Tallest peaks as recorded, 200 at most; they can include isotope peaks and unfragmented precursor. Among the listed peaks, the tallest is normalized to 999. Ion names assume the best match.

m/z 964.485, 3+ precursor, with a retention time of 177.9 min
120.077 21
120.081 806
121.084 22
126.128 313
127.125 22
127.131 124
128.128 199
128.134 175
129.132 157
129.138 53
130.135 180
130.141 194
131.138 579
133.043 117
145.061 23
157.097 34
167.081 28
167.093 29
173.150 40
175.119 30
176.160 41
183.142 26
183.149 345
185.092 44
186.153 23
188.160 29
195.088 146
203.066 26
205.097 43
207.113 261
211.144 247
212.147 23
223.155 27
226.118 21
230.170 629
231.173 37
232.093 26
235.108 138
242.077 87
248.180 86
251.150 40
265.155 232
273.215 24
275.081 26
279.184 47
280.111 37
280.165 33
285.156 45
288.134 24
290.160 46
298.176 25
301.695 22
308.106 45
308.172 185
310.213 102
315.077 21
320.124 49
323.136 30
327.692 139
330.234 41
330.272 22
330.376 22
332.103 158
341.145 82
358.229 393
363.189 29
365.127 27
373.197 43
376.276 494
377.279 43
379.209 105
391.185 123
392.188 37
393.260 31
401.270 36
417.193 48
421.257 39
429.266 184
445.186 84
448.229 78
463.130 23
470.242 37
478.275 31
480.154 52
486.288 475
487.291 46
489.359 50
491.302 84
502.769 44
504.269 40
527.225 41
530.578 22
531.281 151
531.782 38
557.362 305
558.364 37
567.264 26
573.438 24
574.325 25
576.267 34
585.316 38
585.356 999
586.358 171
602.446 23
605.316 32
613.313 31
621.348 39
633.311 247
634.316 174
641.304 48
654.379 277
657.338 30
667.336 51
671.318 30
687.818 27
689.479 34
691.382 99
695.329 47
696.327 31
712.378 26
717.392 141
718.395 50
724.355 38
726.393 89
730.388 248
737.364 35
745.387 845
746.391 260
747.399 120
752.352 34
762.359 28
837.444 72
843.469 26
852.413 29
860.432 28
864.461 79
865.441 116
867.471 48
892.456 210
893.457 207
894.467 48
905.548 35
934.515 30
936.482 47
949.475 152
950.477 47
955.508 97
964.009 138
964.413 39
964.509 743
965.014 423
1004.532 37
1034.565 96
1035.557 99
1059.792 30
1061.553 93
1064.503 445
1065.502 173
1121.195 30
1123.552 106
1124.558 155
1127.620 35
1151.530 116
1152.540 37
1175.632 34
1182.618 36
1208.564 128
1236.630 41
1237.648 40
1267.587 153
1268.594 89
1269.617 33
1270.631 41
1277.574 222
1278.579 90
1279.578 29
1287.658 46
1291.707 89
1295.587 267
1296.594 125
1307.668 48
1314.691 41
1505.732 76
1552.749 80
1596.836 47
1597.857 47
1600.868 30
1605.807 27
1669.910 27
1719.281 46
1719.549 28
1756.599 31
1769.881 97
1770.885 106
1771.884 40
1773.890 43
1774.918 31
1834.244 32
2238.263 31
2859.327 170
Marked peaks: 265.155 = y2, 730.388 = y7, 843.469 = y8, 1127.620 = y11, 1287.658 = y12, 358.229 = b1, 429.266 = b2, 486.288 = b3, 585.356 = b4, 745.387 = b5, 892.456 = b6, 949.475 = b7, 1064.503 = b8, 1151.530 = b9, 1208.564 = b10, 1295.587 = b11, 1505.732 = b13, 1270.631 = b23(2+), 712.378 = y7-H2O, 1277.574 = b11-H2O, 330.234 = a1, 401.270 = a2, 557.362 = a4, 717.392 = a5, 864.461 = a6, 1267.587 = a11, 145.061 = internal SG, 157.097 = internal GV, 167.081 = internal SP-H2O, 167.093 = internal HG-CO, 183.149 = internal PL-CO, 185.092 = internal SP, 195.088 = internal HG, 203.066 = internal DS, 205.097 = internal FG, 207.113 = internal SF-CO, 211.144 = internal PL, 223.155 = internal IH-CO, 232.093 = internal SGS, 235.108 = internal SF, 251.150 = internal IH, 275.081 = internal C(cam)N, 280.111 = internal C(cam)F-CO, 280.165 = internal SPL-H2O, 285.156 = internal NGL, 298.176 = internal SPL, 308.106 = internal C(cam)F, 308.172 = internal IHG, 310.213 = internal PLV, 320.124 = internal FGD, 332.103 = internal C(cam)NG, 365.127 = internal C(cam)FG, 379.209 = internal HGIA, 421.257 = internal GLIH, 445.186 = internal C(cam)NGL, 470.242 = internal PLVC(cam), 480.154 = internal C(cam)FGD, 641.304 = internal PLVC(cam)NG, 120.081 = imm. F, 133.043 = imm. C(cam), 230.170 = intact tag, 126.128 = tag reporter, 127.125 = tag reporter, 127.131 = tag reporter, 128.128 = tag reporter, 128.134 = tag reporter, 129.132 = tag reporter, 129.138 = tag reporter, 130.135 = tag reporter, 130.141 = tag reporter, 131.138 = tag reporter, 121.084 = imm. F M+1, 212.147 = internal PL M+1, 231.173 = intact tag M+1, 487.291 = b3 M+1, 558.364 = a4 M+1, 586.358 = b4 M+1, 718.395 = a5 M+1, 746.391 = b5 M+1, 747.399 = b5 M+2, 893.457 = b6 M+1, 894.467 = b6 M+2, 950.477 = b7 M+1, 1065.502 = b8 M+1, 1152.540 = b9 M+1, 1268.594 = a11 M+1, 1278.579 = b11-H2O M+1, 1279.578 = b11-H2O M+2, 1296.594 = b11 M+1
Proposed sequence: (tmt)-QAGVC(cam)FGDSGSPLVC(cam)NGLIHGIASFV
Confidence: 99%
Competing matches: none found
Chemical formula: C124[13C]4H200N33[15N]O38S2 | Calculated monoisotopic mass: 2890.4309 Da | Backbone bonds with an ion: 18 of 25 | From protein: Neutrophil elastase (ELANE, P08246) | Location: 194-219 | Taxon: Homo sapiens | Termini: one end was not made by the enzyme | Residues the ladder does not order: P12-L13, N16-L18, H20-A23, F25-V26

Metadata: The sample was taken from Homo sapiens. Conditions of this sample: material: lung tissue; clinical group: never-smoker lung adenocarcinoma without EGFR or ALK alteration; extract: tryptic peptides, high-pH reversed-phase fraction, global proteome; fraction: 7. Digested with trypsin. The peptide ions were fragmented by HCD; the mass spectrometer was Q Exactive.